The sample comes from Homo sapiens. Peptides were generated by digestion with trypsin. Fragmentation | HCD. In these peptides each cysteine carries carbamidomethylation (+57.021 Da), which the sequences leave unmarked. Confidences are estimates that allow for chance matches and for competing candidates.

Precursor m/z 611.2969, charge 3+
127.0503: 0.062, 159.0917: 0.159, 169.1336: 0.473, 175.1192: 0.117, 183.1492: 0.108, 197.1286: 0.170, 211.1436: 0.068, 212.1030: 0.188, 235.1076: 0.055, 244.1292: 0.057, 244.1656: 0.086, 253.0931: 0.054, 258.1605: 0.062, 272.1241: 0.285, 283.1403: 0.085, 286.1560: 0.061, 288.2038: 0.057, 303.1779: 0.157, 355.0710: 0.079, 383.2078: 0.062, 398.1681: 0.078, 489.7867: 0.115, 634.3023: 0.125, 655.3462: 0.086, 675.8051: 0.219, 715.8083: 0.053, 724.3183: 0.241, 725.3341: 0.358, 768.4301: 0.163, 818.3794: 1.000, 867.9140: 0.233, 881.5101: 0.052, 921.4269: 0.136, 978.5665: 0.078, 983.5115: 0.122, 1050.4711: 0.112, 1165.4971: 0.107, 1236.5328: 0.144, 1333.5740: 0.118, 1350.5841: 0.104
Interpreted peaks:
ion	m/z
y1+	175.1192
y2+	303.1779
y10++	675.8051
y11++	725.3341
y12++	818.3794
y13++	867.9140
b2+	197.1286
b3+	383.2078
y10-NH3+	1333.5740
a2+	169.1336
int(VW-CO)	258.1605
int(VW)	286.1560
imm. W	159.0917
First choice: PVWVMWMRGEQEQR (0.90)
Modified residues: none
Precursor error: +1.7 ppm
Share of listed intensity explained: 52%
Backbone bonds with an ion: 6 of 13
Organism: Homo sapiens